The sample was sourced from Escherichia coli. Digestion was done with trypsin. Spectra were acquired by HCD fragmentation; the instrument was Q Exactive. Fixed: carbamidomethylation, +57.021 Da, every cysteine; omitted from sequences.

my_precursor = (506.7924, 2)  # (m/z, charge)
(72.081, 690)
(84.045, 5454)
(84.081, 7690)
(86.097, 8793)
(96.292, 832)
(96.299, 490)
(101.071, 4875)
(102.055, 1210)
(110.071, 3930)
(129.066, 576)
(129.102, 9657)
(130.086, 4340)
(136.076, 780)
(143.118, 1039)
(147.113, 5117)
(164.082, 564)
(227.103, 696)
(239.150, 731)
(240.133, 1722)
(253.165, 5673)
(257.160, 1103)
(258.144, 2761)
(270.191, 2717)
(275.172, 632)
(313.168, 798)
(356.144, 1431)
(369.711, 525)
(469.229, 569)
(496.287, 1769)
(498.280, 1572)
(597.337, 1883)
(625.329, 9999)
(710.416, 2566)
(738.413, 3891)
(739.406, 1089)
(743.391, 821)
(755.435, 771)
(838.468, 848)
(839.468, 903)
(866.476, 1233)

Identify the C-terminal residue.
K (lysine).

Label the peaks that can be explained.
147.113	y1 +K
275.172	y2 +Q
743.391	y6
270.191	b2 +LR
496.287	b4 +PE
625.329	b5 +E
313.168	b5(2+)
738.413	b6 +L
369.711	b6(2+)
866.476	b7 +Q
129.102	y1-H2O
130.086	y1-NH3
257.160	y2-H2O
258.144	y2-NH3
253.165	b2-NH3
240.133	b4-NH3(2+)
597.337	a5
710.416	a6
498.280	precursor-NH3(2+)
227.103	int. PE
356.144	int. PEE
469.229	int. PEEL
84.045	immonium E-H2O
84.081	immonium K-NH3
86.097	immonium L/I
101.071	immonium Q
102.055	immonium E

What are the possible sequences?
LRPEELQK
Estimated probability: 0.99

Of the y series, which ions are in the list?
y1, y2 and y6.